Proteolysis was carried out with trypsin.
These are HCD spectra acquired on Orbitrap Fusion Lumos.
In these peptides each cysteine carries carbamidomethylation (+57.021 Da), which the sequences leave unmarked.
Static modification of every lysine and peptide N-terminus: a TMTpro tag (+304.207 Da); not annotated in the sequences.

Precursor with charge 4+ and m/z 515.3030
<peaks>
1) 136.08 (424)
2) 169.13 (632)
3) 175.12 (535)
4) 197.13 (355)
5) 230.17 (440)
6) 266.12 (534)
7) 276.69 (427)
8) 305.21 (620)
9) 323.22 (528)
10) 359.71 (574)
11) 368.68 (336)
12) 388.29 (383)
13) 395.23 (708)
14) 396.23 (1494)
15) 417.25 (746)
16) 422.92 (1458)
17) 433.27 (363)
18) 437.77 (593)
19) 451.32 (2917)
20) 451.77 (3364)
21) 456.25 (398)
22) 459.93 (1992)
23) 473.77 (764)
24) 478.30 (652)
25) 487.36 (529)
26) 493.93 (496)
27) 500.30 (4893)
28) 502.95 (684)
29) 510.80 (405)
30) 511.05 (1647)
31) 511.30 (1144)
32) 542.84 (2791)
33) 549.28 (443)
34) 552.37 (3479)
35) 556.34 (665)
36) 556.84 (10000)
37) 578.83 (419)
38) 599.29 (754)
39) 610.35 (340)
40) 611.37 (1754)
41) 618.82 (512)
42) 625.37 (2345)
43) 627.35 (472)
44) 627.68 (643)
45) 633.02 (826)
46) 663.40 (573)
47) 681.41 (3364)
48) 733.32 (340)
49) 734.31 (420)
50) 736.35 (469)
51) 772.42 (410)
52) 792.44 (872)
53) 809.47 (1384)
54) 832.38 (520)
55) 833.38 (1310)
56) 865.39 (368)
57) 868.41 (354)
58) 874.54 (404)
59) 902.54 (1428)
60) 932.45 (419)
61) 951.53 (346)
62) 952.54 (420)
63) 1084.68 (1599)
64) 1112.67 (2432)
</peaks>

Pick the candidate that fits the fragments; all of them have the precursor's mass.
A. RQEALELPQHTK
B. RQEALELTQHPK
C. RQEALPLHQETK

RQEALPLHQETK, option C.

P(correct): 0.99
Annotated peaks: 266.12 (internal-HQ); 276.69 (y2^2); 305.21 (tag ion); 359.71 (b3^2); 395.23 (b4^2); 396.23 (y4-18^2); 417.25 (b8^3); 451.32 (y1); 451.77 (b5^2); 459.93 (b9^3); 473.77 (y5^2); 500.30 (b6^2); 502.95 (b10^3); 510.80 (prec-18^4); 511.05 (prec-17^4); 511.30 (prec-17^4 M+1); 552.37 (y2); 556.84 (b7^2); 578.83 (y7^2); 625.37 (b8^2); 663.40 (y3-18); 681.41 (y3); 772.42 (b4-17); 792.44 (y4-17); 809.47 (y4); 874.54 (a5); 902.54 (b5); 1084.68 (a7); 1112.67 (b7)